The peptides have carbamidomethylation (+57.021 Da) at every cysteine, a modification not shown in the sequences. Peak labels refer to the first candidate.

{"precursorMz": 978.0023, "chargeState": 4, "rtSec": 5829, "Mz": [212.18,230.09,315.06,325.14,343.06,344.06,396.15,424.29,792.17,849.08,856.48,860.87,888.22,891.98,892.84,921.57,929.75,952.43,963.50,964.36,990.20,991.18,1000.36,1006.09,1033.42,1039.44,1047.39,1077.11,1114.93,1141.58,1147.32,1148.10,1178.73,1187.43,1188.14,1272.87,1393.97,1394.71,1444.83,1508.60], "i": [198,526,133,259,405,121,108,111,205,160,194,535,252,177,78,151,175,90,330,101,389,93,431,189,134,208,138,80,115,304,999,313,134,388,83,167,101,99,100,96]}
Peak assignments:
| m/z | ion |
|---|---|
| 212.18 | b2-H2O+ |
| 230.09 | b2+ |
| 315.06 | a3+ |
| 325.14 | b3-H2O+ |
| 343.06 | b3+ |
| 792.17 | y23+++ |
| 849.08 | y25+++ |
| 891.98 | y26+++ |
| 921.57 | y18++ |
| 929.75 | y27+++ |
| 963.50 | y28+++ |
| 990.20 | y19++ |
| 1006.09 | y29+++ |
| 1114.93 | y32+++ |
| 1147.32 | y33+++ |
| 1187.43 | y23++ |
| 1272.87 | y25++ |
| 1393.97 | y27++ |
| 1394.71 | y13-H2O+ or a13+ |
| 1508.60 | y29++ |
Call: [+43.0058]-DALQPNLVQTLEGNPALIHGGPFANIAHGCNSVIATR, 35%
Observed mass: 3907.980 Da

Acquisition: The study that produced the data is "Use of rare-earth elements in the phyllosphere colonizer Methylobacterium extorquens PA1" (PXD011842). The sample derives from Methylorubrum extorquens PA1. Experimental condition: strain: PA1; material: bacterial cells. Proteins were subjected to digestion with trypsin. MS/MS on Orbitrap Fusion, fragmentation by HCD. MS2 resolution: low (0.5 m/z tolerance).